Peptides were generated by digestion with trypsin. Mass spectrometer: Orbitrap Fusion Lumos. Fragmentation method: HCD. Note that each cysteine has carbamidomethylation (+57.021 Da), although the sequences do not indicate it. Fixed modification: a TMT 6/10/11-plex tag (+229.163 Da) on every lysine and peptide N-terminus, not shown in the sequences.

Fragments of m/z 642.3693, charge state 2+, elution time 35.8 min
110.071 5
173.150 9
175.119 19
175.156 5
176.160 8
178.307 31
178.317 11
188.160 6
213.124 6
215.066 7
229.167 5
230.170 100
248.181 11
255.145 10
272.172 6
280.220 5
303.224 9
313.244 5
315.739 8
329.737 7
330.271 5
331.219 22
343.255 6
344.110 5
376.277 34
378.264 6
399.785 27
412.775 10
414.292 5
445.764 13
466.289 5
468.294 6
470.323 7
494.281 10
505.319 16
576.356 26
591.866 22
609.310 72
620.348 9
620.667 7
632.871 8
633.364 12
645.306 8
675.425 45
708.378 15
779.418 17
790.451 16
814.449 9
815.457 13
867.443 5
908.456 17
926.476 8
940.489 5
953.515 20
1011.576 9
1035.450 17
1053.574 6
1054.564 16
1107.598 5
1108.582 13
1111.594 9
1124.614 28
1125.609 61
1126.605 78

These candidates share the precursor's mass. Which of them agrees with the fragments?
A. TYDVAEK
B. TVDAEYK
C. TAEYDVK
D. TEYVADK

Choice A (TYDVAEK). Matching the b and y ions to the spectrum gives 12 for A, 4 for B, 4 for C and 4 for D.

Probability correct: 0.99
Marked peaks: y1 376.277; y2 505.319; y3 576.356; y4 675.425; y5 790.451; y6 953.515; b1 331.219; b2 494.281; b3 609.310; b4 708.378; b5 779.418; b6 908.456; a1 303.224; a2 466.289; prec-H2O++ 633.364; whole tag 230.170